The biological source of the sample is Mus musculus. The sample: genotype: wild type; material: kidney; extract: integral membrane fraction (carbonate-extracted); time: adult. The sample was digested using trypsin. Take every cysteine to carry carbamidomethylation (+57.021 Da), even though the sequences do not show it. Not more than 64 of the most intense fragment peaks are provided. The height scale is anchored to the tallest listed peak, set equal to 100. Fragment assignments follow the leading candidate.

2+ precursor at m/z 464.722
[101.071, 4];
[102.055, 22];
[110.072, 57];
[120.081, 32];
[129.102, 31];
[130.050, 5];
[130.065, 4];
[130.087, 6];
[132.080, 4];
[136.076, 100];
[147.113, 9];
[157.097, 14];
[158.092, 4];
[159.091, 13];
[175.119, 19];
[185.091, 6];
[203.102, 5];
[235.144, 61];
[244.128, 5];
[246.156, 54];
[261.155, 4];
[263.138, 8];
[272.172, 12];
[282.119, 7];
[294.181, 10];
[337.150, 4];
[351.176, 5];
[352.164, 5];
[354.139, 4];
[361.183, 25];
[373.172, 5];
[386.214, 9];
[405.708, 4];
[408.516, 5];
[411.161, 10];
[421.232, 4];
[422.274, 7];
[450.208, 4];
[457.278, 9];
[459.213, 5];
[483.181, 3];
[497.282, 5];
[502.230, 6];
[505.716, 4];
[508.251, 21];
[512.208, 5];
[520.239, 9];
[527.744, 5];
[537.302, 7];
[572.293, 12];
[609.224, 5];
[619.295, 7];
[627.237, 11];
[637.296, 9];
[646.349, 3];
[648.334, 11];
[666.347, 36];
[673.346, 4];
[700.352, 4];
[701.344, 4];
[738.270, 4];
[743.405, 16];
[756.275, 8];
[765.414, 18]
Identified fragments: y1 175.119 | y2 272.172 | y3 386.214 | y4 572.293 | y5 700.352 | y1-NH3 158.092 | imm(Q) 101.071 | imm(W) 159.091
ID: GGNQWNPR
Chance of being right: 0.90
Modifications: none
Formula: C39H57N15O12
Calculated monoisotopic mass: 927.4311 Da
Cleavages seen: 5 of 7
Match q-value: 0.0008
Source protein: Isoform 2 of Band 4.1-like protein 5 (Epb41l5, Q8BGS1-2)
Residues: 456-463
Protein's organism: Mus musculus
Measured neutral mass: 927.429 Da